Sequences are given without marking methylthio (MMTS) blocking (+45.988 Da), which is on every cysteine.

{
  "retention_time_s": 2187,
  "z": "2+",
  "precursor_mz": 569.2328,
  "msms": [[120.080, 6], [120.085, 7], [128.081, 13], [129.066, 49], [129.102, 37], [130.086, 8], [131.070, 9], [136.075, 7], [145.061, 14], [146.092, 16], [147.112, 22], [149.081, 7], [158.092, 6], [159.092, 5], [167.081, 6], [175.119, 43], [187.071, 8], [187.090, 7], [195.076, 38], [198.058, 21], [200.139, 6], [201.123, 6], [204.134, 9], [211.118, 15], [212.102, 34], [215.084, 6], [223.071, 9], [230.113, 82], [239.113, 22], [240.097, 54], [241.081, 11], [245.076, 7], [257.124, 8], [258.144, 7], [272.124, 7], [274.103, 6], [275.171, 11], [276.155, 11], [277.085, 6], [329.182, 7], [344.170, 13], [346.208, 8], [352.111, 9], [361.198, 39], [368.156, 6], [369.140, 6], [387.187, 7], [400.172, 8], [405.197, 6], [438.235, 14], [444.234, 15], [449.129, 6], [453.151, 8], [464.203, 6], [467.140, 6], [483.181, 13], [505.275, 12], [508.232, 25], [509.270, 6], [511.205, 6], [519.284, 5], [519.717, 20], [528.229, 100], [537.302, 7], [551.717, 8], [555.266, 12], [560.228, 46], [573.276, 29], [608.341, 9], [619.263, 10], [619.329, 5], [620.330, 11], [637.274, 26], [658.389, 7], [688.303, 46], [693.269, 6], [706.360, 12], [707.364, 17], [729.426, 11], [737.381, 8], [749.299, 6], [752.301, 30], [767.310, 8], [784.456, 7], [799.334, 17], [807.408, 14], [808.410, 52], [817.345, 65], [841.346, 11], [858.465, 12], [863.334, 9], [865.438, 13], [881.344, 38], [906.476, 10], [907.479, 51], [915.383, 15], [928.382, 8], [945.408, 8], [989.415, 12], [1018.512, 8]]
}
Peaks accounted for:
y1 +R 175.119
y2 +W 361.198
y3 +M[Oxidation] 508.232
y4 +E 637.274
y5 +D 752.301
y6 +E 881.344
b2 +QQ 257.124
y1-NH3 158.092
y2-NH3 344.170
y3-CH4SO 444.234
y4-CH4SO 573.276
y4-H2O 619.263
y5-CH4SO 688.303
y6-CH4SO 817.345
y6-H2O 863.334
y7-CH4SO 945.408
b2-H2O 239.113
b2-NH3 240.097
b3-H2O 368.156
b3-NH3 369.140
b4-H2O 483.181
parent-H2O²⁺ 560.228
Imm-W 159.092
Top hit: QQEDEM[Oxidation]WR
Confidence in the match: confident, 99%
Monoisotopic mass: 1136.4557 Da; Precursor error: -4.1 ppm; Intensity explained: 34%; Backbone bonds with an ion: 6 of 7; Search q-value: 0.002; Protein: LysM domain-containing protein (AXG93_4448s1050, A0A176VD03); Location: 1045-1052; Taxon: Marchantia polymorpha; Measured neutral mass: 1136.451 Da
Probably co-isolated: SGEGAEAVYAGK, 2+, precursor 569.77. Ions: b2 145.061, y1 147.112, y2 204.134, b3 274.103, y3 275.171, y4 438.235, y5 537.302, y6 608.341, y7 737.381, y9 865.438

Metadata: Sample source (organism): Marchantia polymorpha. The peptides come from proteins digested with trypsin. Instrument used: Orbitrap Exploris 480. Fragmentation used: HCD.